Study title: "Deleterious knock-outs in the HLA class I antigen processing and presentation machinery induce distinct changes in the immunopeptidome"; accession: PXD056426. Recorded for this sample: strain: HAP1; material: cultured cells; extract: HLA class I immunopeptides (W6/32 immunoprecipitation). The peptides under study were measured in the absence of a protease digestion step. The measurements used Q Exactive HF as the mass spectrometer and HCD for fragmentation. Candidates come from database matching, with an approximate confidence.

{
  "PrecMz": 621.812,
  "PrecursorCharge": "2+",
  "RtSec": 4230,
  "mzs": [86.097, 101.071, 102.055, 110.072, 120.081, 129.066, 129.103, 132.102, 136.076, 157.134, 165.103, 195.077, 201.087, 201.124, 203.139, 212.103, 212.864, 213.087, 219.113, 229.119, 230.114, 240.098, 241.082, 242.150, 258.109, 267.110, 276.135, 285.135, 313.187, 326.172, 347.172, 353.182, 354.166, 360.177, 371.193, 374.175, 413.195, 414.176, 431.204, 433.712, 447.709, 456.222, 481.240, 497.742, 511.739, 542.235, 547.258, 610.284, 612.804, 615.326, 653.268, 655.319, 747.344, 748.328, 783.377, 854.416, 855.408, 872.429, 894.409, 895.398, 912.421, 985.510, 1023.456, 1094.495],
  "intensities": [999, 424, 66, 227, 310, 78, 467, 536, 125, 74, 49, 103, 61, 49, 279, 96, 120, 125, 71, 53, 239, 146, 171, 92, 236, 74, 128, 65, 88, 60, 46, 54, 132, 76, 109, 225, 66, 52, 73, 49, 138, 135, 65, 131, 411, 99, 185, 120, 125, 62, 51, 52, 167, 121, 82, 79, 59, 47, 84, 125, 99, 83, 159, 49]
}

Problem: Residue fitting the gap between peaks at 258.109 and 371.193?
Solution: The gap amounts to 113.084; the matching residue is leucine or isoleucine (L/I) at residue mass 113.084.

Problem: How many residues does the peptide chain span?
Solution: It contains 10 residues.

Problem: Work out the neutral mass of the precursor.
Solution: By the relation M = (m/z − 1.00728) × 2, M is 1241.609 Da.

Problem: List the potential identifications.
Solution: QELQEHFQAL
P(correct): 99%
Runners-up: none close

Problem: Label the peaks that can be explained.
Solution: 86.097 = Imm-L/I, 101.071 = a1, 102.055 = Imm-E, 110.072 = Imm-H, 120.081 = Imm-F, 132.102 = y1, 203.139 = y2, 230.114 = a2, 240.098 = b2-H2O, 241.082 = b2-NH3, 242.150 = internal LQ, 258.109 = b2, 267.110 = internal EH, 276.135 = internal FQ, 285.135 = internal HF, 313.187 = y3-H2O, 347.172 = internal FQA, 353.182 = b3-H2O, 354.166 = b3-NH3, 371.193 = b3, 374.175 = b6-H2O²⁺, 413.195 = internal HFQ, 414.176 = internal EHF, 447.709 = b7-H2O²⁺, 481.240 = b4-H2O, 511.739 = b8-H2O²⁺, 542.235 = internal QEHF, 547.258 = b9-H2O²⁺, 610.284 = b5-H2O, 612.804 = prec-H2O²⁺, 615.326 = y5, 747.344 = b6-H2O, 748.328 = b6-NH3, 854.416 = y7-H2O, 855.408 = y7-NH3, 872.429 = y7, 894.409 = b7-H2O, 895.398 = b7-NH3, 912.421 = b7, 985.510 = y8, 1023.456 = b8-NH3, 1094.495 = b9-NH3